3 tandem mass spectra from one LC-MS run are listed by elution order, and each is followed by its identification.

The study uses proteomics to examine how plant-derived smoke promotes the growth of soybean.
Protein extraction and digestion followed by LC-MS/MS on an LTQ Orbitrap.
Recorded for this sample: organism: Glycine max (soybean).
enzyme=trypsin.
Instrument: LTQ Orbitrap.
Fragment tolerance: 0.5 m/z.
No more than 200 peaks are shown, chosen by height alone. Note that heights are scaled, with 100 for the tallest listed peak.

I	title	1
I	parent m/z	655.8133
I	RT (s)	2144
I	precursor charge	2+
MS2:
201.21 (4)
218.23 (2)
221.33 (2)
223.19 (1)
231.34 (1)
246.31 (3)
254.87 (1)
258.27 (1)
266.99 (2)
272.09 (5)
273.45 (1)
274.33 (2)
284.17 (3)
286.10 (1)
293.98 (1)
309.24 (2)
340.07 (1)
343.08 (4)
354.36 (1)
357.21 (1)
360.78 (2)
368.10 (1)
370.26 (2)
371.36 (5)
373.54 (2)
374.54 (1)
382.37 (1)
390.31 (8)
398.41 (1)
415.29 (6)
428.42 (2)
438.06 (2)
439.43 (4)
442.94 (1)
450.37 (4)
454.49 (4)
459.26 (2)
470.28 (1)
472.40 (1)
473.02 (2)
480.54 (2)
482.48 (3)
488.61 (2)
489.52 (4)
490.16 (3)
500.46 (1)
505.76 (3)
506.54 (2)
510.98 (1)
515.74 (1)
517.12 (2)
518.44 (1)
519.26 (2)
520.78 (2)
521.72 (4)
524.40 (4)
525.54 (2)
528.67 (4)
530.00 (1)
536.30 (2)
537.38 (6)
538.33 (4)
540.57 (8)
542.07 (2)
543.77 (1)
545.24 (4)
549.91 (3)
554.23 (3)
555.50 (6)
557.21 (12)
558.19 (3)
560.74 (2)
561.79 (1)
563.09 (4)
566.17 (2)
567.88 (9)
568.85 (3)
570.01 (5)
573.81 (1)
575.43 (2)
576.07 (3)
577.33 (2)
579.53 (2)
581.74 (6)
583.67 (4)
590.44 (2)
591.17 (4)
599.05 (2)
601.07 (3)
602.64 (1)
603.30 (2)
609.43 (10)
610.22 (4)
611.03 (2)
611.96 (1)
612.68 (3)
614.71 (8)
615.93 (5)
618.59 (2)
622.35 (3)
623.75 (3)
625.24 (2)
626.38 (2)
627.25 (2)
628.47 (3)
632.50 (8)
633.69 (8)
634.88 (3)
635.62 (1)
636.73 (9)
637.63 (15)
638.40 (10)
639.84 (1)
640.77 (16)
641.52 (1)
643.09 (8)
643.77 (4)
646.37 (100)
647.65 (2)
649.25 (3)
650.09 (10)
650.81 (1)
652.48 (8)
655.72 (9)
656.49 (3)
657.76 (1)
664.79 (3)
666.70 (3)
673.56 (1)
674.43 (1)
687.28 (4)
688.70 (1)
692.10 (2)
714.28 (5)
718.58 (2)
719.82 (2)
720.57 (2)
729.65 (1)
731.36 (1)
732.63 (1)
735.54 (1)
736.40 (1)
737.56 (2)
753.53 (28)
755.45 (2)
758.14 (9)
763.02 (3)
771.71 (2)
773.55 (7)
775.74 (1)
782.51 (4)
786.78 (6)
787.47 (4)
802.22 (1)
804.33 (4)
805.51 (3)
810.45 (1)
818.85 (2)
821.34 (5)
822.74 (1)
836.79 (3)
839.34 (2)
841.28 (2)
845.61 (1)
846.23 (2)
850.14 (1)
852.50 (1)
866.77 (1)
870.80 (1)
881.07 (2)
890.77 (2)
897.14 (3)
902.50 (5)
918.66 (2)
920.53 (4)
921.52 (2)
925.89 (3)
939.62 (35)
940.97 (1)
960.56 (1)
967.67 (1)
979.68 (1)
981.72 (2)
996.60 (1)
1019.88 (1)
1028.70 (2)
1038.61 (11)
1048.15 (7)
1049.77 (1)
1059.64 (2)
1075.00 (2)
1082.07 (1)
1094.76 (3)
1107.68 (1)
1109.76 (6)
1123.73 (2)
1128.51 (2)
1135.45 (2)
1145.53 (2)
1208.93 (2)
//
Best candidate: AEAVWTDFSQR via the M+1 peak - very strong, 99%
Molecular formula: C58H84N16O19 | Observed mass: 1309.612 Da (M+1 peak) | Residues whose order the peaks leave open: A1-E2, S9-R11
Explained peaks:
201.21 → b2+
371.36 → b4+
390.31 → y3+
537.38 → y4+
557.21 → b5+
558.19 → b5+ isotope
646.37 → prec-H2O++
652.48 → y5+
753.53 → y6+
773.55 → b7+
902.50 → b8-H2O+
920.53 → b8+
939.62 → y7+
1038.61 → y8+
1109.76 → y9+

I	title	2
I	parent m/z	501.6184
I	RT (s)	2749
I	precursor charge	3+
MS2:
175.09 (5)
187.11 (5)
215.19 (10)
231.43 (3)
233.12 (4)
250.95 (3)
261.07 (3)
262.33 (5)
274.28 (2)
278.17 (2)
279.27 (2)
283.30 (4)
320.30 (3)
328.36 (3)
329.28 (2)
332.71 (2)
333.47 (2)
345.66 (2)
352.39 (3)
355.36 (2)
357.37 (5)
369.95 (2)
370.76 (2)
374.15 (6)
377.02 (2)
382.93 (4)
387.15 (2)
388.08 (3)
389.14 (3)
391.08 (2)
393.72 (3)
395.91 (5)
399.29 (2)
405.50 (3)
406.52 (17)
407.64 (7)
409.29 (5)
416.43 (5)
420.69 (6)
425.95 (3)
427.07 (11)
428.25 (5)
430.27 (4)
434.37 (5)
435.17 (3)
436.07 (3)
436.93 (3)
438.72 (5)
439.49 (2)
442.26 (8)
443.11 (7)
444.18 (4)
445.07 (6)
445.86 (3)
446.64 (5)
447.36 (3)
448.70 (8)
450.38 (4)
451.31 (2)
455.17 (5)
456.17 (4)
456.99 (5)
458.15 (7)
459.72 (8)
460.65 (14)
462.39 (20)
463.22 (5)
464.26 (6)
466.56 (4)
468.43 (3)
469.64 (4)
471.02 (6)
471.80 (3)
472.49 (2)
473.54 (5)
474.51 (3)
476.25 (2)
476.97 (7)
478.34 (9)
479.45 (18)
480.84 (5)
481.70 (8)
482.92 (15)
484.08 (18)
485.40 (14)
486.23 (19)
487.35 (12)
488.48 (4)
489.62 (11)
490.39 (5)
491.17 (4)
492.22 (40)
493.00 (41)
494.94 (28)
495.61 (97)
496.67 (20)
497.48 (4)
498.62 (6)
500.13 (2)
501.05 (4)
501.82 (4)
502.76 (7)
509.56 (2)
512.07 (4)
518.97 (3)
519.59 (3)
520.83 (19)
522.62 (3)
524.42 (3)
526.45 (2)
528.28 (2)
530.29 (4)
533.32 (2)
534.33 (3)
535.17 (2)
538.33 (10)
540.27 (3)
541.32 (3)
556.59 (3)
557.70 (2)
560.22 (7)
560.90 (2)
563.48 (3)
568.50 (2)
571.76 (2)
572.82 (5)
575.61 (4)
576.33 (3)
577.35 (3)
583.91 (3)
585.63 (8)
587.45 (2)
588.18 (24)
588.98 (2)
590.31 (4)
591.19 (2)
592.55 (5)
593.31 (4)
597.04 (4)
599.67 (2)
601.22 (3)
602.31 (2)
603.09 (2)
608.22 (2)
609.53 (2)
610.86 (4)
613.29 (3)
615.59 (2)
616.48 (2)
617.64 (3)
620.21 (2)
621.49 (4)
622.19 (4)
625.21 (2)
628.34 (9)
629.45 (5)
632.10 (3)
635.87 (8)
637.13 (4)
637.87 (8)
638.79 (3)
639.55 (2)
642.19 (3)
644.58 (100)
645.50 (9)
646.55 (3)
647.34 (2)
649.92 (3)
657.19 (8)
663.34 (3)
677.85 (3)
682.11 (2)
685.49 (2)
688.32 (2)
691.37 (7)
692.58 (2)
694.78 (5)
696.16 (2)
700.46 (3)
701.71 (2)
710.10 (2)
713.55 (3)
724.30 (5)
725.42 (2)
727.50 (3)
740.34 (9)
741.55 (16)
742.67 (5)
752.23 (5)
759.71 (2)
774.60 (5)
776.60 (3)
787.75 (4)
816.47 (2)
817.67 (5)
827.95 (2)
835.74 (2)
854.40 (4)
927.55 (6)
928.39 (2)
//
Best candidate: TLIVLSHYLETGR via the M+1 peak - very strong, 99%
Molecular formula: C68H112N18O20 | Observed mass: 1501.833 Da (M+1 peak) | Residues whose order the peaks leave open: T1-L2, L5-Y8, T11-R13
Explained peaks:
215.19 → b2+
462.39 → y4+
463.22 → y4+ isotope
495.61 → prec-H2O+++
520.83 → b9++
538.33 → y9++
585.63 → b10++
588.18 → y10++
644.58 → y11++
927.55 → b8+
928.39 → b8+ isotope

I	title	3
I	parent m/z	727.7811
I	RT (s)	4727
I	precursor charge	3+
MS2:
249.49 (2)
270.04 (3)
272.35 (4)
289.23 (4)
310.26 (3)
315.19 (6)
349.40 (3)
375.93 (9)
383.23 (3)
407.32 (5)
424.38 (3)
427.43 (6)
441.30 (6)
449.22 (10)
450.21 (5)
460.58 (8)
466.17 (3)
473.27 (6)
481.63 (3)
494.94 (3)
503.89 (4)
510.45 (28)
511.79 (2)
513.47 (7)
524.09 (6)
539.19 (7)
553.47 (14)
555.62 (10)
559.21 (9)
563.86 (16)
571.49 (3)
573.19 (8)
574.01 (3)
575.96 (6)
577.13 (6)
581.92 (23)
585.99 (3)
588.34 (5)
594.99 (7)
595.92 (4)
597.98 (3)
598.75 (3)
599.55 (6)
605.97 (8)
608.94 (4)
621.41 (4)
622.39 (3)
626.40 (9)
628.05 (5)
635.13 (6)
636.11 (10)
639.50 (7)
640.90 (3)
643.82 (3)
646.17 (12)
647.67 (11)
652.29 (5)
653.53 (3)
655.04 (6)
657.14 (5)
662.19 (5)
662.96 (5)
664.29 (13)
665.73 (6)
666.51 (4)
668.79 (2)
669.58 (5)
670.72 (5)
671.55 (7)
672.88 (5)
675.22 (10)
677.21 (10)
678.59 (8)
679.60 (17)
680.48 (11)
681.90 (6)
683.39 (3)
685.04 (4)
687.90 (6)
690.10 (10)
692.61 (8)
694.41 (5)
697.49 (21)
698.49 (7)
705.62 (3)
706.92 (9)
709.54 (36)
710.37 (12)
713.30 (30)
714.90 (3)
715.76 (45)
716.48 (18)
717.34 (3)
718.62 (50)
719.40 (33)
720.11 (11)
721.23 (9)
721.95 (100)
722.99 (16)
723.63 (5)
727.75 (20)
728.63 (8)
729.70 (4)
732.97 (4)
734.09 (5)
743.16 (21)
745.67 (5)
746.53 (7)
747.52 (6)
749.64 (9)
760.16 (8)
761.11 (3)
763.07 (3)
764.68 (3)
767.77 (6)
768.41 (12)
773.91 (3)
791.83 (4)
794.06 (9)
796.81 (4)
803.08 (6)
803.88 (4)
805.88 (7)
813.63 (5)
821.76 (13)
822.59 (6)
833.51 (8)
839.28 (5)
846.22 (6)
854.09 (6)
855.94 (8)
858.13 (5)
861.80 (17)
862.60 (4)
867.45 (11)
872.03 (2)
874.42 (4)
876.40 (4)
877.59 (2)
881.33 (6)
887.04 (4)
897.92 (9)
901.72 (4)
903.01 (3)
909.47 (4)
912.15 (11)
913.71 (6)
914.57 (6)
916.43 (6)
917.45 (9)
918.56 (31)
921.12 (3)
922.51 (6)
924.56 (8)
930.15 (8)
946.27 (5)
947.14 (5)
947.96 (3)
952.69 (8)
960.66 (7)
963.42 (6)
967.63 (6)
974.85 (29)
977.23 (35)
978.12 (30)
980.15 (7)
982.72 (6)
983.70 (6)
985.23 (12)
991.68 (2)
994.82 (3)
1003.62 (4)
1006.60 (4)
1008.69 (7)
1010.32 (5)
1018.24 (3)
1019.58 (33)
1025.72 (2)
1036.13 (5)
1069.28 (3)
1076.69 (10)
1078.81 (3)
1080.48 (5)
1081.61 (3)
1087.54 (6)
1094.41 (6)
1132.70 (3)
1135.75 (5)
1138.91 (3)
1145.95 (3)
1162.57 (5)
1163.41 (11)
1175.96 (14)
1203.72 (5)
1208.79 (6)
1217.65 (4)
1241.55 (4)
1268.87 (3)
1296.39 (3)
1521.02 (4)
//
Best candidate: VLGINTVPVLVGPVSYLLLSK - strong, 90%
Molecular formula: C104H177N23O27 | Observed mass: 2180.321 Da | Residues whose order the peaks leave open: V1-L2, G3-I4, N5-V7, P8-L10, P13-L17, S20-K21
Explained peaks:
383.23 → b4+
460.58 → y4+
510.45 → y9++
553.47 → b11++
573.19 → b12-H2O++ or y5+
581.92 → b12++
636.11 → y12-H2O++
697.49 → b7+
698.49 → b7+ isotope
721.95 → prec-H2O+++
743.16 → y14++
861.80 → b17++
974.85 → b19++
985.23 → y19++
1006.60 → b10+
1019.58 → y9+
1076.69 → y10+